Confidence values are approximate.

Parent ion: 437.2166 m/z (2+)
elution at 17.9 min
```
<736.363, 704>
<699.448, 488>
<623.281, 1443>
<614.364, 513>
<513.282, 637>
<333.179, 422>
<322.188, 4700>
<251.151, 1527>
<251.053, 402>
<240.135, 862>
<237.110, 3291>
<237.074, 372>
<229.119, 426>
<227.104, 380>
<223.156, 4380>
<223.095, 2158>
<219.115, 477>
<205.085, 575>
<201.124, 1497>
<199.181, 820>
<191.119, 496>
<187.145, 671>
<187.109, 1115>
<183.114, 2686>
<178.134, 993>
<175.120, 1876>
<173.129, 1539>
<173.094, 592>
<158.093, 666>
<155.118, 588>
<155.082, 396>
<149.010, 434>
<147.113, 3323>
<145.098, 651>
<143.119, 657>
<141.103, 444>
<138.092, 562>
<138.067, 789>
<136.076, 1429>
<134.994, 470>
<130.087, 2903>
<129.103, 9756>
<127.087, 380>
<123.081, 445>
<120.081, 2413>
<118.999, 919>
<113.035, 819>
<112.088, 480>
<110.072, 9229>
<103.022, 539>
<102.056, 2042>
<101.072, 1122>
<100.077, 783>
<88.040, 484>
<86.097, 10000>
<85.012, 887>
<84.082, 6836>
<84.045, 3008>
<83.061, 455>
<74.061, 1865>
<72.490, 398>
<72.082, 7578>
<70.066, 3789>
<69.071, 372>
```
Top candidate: HIGEDFR (95%)
Chemical formula: C38H56N12O12 | Mass error: +5.2 ppm | Measured neutral mass: 872.419 Da | Order taken from the database: G3-E4
Peak annotations:
- 86.097: imm. L/I
- 110.072: imm. H
- 322.188: y2
- 223.156: a2
- 84.045: imm. E-H2O
- 120.081: imm. F
- 102.056: imm. E
- 175.120: y1
- 251.151: b2
- 623.281: y5
- 736.363: y6
- 158.093: y1-NH3
- 88.040: imm. D
- 112.088: imm. R-NH3
- 219.115: b4++

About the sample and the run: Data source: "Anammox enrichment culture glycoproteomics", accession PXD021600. The study's record names Candidatus Kuenenia stuttgartensis and Candidatus Brocadia sapporoensis. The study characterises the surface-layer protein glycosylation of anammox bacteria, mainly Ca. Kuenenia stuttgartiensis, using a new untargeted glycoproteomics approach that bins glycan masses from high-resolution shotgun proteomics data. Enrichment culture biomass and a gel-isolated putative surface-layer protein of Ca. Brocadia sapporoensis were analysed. Experimental condition: material: enrichment culture biomass. The proteins underwent trypsin digestion. MS/MS on Q Exactive, fragmentation by HCD.